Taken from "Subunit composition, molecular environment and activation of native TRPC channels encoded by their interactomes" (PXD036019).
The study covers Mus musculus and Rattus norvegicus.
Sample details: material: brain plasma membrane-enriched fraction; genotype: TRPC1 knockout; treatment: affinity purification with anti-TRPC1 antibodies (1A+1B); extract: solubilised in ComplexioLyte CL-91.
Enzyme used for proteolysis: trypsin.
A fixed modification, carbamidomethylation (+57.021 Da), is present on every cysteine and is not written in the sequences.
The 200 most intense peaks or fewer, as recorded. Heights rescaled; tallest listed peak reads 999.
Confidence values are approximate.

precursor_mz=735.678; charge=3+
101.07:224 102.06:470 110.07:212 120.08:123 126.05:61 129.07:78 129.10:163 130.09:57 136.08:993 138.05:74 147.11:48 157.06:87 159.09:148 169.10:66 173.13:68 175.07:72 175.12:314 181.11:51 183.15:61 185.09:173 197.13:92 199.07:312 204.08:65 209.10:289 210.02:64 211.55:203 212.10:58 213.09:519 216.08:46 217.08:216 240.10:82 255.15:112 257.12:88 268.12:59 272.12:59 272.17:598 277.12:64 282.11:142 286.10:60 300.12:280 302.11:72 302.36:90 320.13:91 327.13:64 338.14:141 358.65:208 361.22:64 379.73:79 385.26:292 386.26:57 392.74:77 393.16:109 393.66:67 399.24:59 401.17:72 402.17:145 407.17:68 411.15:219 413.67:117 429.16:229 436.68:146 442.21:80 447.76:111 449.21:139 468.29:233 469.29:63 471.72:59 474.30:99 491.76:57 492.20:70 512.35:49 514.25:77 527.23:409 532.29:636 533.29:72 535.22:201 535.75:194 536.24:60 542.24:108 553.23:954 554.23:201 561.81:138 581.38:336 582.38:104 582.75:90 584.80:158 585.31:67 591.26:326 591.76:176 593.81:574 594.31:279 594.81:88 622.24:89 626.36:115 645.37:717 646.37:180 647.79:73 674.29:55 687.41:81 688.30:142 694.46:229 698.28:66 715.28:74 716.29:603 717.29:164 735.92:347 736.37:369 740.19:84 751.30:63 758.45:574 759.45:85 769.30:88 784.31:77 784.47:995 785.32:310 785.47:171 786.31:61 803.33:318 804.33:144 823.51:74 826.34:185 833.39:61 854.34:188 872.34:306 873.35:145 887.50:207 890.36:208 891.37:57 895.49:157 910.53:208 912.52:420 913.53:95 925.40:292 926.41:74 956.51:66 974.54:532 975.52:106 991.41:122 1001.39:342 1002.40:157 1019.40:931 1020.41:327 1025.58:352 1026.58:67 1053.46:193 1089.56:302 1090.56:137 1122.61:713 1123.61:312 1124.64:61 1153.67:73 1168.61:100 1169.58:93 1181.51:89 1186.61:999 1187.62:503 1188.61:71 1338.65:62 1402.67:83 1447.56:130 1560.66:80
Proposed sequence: HAESQYSSEPDSELLM[Oxidation]LPR (firm)
Mods: oxidation on M16; Theoretical neutral mass: 2204.0056 Da; Bonds covered: 16 of 18; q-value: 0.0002; Protein match: Regulating synaptic membrane exocytosis protein 1 (Rims1, Q99NE5); Protein positions: 842-860
Fragment ions: {"1186.61": "y_10+", "136.08": "immonium Y", "553.23": "b_5+", "1019.40": "b_9+", "645.37": "y_5+", "1122.61": "y_10-CH4SO+", "532.29": "y_4+", "716.29": "b_6+", "272.17": "y_2+", "593.81": "y_10++", "758.45": "y_6+", "974.54": "y_8+", "213.09": "int PD", "1187.62": "y_10+ isotope", "102.06": "immonium E", "1001.39": "b_9-H2O+", "581.38": "y_5-CH4SO+", "1020.41": "b_9+ isotope", "803.33": "b_7+", "175.12": "y_1+", "1123.61": "y_10-CH4SO+ isotope", "199.07": "int ES-H2O", "785.32": "b_7-H2O+", "872.34": "b_8-H2O+", "1089.56": "y_9+", "385.26": "y_3+", "209.10": "b_2+", "300.12": "int PDS", "594.31": "y_10++ isotope", "468.29": "y_4-CH4SO+", "429.16": "int SEPD", "694.46": "y_6-CH4SO+", "101.07": "immonium Q", "217.08": "int ES", "110.07": "immonium H", "358.65": "b_6++", "890.36": "b_8+", "910.53": "y_8-CH4SO+", "887.50": "y_7+", "535.22": "b_5-H2O+", "554.23": "b_5+ isotope", "646.37": "y_5+ isotope", "185.09": "int PD-CO", "717.29": "b_6+ isotope", "584.80": "y_10-H2O++", "1002.40": "b_9-H2O+ isotope", "436.68": "b_8-H2O++", "873.35": "b_8-H2O+ isotope", "402.17": "b_7++", "804.33": "b_7+ isotope", "282.11": "int PDS-H2O", "688.30": "a_6+", "338.14": "b_3+", "561.81": "y_10-CH4SO++", "1090.56": "y_9+ isotope", "1447.56": "b_13+", "991.41": "a_9+", "255.15": "y_2-NH3+", "393.16": "b_7-H2O++", "542.24": "int PDSEL", "582.38": "y_5-CH4SO+ isotope", "1168.61": "y_10-H2O+", "1169.58": "y_10-NH3+", "320.13": "b_3-H2O+", "594.81": "y_10++ 2nd isotope", "157.06": "int SS-H2O", "759.45": "y_6+ isotope", "1402.67": "y_12+", "1560.66": "b_14+", "379.73": "y_6++", "715.28": "b_13-H2O++", "823.51": "y_7-CH4SO+", "401.17": "int SSEP", "175.07": "int SS", "533.29": "y_4+ isotope", "1188.61": "y_10+ 2nd isotope", "407.17": "b_4-H2O+", "585.31": "y_10-H2O++ isotope", "393.66": "b_7-H2O++ isotope", "698.28": "b_6-H2O+", "956.51": "y_8-H2O+", "204.08": "b_4-H2O++", "277.12": "b_5++", "469.29": "y_4-CH4SO+ isotope", "786.31": "b_7-H2O+ isotope", "268.12": "b_5-H2O++", "891.37": "b_8+ isotope", "386.26": "y_3+ isotope", "181.11": "a_2+"}